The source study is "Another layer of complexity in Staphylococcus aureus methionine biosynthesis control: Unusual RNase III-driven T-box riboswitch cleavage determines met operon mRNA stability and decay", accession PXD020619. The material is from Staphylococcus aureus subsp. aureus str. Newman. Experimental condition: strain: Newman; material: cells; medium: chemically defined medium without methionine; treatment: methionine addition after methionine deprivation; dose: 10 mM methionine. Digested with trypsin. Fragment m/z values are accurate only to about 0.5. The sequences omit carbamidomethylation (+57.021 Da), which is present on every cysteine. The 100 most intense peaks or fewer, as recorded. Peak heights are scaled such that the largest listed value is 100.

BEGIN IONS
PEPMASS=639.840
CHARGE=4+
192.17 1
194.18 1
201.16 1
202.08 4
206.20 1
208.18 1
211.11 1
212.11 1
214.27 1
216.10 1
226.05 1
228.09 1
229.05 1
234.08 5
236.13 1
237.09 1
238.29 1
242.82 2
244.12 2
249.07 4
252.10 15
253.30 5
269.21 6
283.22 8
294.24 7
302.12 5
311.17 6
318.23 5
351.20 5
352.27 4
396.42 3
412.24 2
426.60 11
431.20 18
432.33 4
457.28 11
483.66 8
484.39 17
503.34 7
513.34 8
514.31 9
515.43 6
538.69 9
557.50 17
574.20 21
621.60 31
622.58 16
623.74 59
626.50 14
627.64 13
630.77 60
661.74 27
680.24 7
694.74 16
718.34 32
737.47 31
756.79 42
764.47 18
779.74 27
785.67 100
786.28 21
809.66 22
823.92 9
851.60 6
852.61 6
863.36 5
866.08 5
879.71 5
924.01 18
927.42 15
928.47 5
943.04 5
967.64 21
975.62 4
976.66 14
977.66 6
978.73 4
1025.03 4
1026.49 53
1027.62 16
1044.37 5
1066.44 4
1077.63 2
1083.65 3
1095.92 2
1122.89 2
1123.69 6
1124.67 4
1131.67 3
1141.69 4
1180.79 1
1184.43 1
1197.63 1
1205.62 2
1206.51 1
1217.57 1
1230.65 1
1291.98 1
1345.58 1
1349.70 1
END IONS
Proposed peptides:
1. SNSDAVK(+8)PYINIVAVNDK(+8)DLDNK(+8) (99%)
Mods: a heavy SILAC label on K7, a heavy SILAC label on K18 and a heavy SILAC label on K23; Chemical formula: C91[13C]18H178N24[15N]6O39; Monoisotopic mass: 2555.3293 Da; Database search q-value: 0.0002; Protein: Lipoprotein (NWMN_0428, A0A0H3K722); Residues: 213-235; Precursor neutral mass: 2555.331 Da; Residues whose order the peaks leave open: P8-I10, V13-A14, V15-N16, D17-D21, N22-K23
Annotation: 202.08 b2, 252.10 y2-NH3, 269.21 y2, 457.28 b5-H2O, 538.69 y9++, 574.20 b6, 623.74 y11++, 661.74 y17+++, 694.74 y18+++, 718.34 y19+++, 737.47 y13++, 756.79 y20+++, 823.92 y22+++, 863.36 y7, 924.01 y16++, 1066.44 b10-NH3, 1083.65 b10, 1197.63 b11